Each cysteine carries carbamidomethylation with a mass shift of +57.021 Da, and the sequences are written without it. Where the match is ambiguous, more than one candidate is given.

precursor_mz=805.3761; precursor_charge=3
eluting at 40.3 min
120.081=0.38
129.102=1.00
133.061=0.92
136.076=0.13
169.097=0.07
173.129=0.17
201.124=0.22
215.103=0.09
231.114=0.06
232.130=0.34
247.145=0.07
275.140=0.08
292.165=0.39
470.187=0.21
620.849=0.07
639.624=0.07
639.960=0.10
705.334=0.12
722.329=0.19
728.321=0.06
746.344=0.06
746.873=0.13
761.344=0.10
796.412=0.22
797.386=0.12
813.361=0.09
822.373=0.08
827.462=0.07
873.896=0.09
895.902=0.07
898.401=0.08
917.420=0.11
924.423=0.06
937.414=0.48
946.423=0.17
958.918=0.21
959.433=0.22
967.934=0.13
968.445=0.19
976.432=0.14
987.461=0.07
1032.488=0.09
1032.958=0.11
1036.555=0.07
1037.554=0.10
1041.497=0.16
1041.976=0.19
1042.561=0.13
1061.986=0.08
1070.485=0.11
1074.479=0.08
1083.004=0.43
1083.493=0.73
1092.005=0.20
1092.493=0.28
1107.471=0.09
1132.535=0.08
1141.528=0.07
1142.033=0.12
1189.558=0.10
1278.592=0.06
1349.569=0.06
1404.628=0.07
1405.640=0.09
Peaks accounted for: 133.061 is y1 +N, 232.130 is y2 +V, 1061.986 is y19 2+, 292.165 is b2 +YK, 761.344 is b6, 1189.558 is b10, 873.896 is b15 2+, 917.420 is b16 2+ +S, 967.934 is b17 2+ +T, 1092.005 is b19 2+ +FT, 1141.528 is b20 2+ +V, 215.103 is y2-NH3, 722.329 is y7-NH3, 275.140 is b2-NH3, 1041.497 is b9-NH3, 1405.640 is b12-H2O, 958.918 is b17-H2O 2+, 959.433 is b17-NH3 2+, 1032.958 is b18-NH3 2+, 1083.004 is b19-H2O 2+, 1083.493 is b19-NH3 2+, 1132.535 is b20-H2O 2+, 173.129 is internal-SL-CO, 201.124 is internal-SL, 470.187 is internal-PDEQ, 120.081 is F immonium, 136.076 is Y immonium, 1142.033 is b20 2+ 13C
Possible peptides:
1. YKPDEQPSLMPHHDASTFTVN, probability 90%
Modified residues: none; Explained intensity: 55%; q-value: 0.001; Source protein: Procollagen-lysine,2-oxoglutarate 5-dioxygenase 1 (Plod1, Q9R0E2); Location: 646-666; Taxon: Mus musculus; Neutral mass: 2413.106 Da; Termini: one end was not made by the enzyme

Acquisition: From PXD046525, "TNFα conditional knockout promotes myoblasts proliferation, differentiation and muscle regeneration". Sample from Mus musculus. Sample details: material: primary myoblasts; genotype: floxed control (Tnf flox); time: 2 days differentiation; extract: cytoplasmic protein fraction. The proteins were cleaved with trypsin. Spectra were acquired by HCD fragmentation; the instrument was Orbitrap Exploris 480.